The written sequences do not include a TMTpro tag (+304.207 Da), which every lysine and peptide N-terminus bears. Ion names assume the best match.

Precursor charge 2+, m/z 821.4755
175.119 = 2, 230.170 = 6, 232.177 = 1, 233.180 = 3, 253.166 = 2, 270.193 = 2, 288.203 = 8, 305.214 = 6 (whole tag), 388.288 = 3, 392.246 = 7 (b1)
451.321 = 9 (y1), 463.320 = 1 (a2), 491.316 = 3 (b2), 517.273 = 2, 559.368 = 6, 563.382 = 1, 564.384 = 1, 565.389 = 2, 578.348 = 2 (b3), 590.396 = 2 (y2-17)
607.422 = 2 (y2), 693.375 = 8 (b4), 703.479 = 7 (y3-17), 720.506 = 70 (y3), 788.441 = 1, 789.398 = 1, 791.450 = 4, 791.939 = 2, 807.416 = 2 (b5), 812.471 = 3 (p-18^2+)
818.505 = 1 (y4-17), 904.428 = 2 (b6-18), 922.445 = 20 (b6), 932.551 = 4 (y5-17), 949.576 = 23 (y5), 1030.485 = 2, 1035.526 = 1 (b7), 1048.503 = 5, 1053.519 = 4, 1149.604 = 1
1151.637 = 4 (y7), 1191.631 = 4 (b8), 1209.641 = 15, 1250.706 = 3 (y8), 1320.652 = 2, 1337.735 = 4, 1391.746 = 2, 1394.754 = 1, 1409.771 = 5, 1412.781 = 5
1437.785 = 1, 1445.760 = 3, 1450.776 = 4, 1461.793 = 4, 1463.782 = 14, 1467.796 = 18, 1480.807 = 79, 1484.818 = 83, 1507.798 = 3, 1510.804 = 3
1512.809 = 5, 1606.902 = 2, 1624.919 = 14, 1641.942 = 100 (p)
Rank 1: SVSDNDIRK
Estimated confidence: confident
Other possibilities: -
Modified residues: only the fixed ones
Molecular formula: C57[13C]14H122N16[15N]4O23
Precursor error: +1.3 ppm
Cleavages seen: 8 of 8
Organism: Homo sapiens
Order taken from the database: none

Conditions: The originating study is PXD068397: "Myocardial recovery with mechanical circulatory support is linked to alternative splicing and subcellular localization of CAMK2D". Sample origin: Homo sapiens. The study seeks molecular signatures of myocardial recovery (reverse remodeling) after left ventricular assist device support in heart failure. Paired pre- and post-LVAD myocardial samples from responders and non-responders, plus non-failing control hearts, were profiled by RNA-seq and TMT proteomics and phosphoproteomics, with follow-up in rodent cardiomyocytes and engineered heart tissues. Digest: trypsin. Instrument: Q Exactive HF-X. Fragments with a clear isotope pattern were recalculated as singly charged ions.